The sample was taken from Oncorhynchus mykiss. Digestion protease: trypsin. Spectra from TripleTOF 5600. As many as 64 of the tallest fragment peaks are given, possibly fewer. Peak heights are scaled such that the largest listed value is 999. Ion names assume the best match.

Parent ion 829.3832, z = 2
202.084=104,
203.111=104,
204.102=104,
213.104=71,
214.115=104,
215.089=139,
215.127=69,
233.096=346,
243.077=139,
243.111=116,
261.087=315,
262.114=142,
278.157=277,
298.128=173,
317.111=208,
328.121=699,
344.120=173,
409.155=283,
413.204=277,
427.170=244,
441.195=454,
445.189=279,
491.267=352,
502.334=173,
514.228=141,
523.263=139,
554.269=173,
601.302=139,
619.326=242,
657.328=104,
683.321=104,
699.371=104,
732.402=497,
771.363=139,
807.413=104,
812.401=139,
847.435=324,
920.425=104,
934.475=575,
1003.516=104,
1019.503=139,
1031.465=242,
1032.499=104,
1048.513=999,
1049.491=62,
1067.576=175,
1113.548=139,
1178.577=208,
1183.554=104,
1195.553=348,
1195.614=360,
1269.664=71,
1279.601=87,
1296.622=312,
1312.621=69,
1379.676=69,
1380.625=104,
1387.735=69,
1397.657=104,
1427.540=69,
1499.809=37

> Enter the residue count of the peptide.
It contains 14 residues.

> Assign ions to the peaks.
278.157 -> y2 +MK, 491.267 -> y4 +NV, 619.326 -> y5 +Q, 732.402 -> y6 +L, 847.435 -> y7 +D, 934.475 -> y8 +S, 1048.513 -> y9 +N, 1296.622 -> y11 +TF, 1397.657 -> y12 +T, 261.087 -> b2 +EM, 1380.625 -> b12, 1031.465 -> y9-NH3, 1279.601 -> y11-NH3, 1379.676 -> y12-H2O, 243.077 -> b2-H2O, 233.096 -> a2, 202.084 -> int. NS, 243.111 -> int. QN, 317.111 -> int. NSD

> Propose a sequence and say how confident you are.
{"EMTTFNSDLQNVMK": "very strong, 99%"}